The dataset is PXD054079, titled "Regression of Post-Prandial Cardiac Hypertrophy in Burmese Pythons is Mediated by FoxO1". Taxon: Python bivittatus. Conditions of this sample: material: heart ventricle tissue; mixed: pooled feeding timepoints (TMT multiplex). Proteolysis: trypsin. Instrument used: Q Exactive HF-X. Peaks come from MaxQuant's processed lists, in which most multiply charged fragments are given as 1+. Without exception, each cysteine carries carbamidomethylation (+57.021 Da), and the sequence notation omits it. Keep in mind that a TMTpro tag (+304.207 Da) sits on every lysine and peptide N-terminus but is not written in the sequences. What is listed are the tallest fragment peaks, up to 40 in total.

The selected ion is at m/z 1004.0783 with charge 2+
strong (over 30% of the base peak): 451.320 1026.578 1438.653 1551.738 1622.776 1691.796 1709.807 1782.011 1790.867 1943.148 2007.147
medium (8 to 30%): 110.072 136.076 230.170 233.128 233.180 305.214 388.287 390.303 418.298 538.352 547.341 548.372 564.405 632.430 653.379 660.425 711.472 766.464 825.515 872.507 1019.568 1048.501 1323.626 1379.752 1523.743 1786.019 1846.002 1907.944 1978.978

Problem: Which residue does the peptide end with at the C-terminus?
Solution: K, lysine.

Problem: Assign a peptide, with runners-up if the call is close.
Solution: LEIM[Oxidation]EFVNFLK
Reliability: 99%

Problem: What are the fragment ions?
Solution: whole tag 305.21; a1 390.30; b1 418.30; y1 451.32; b2 547.34; y2 564.41; a3 632.43; b3 660.43; y3 711.47; y4 825.52; b5-CH4SO 872.51; b6-CH4SO 1019.57; b9-CH4SO 1379.75; precursor 2007.15

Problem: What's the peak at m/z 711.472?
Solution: At m/z 711.472: y3, corresponding to the last 3 residues (FLK), charge 1+.

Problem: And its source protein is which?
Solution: AFG3-like protein 2 (AFG3L2, A0A9F2N5S4), residues 321 to 331.

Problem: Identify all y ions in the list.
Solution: y1, y2, y3 and y4.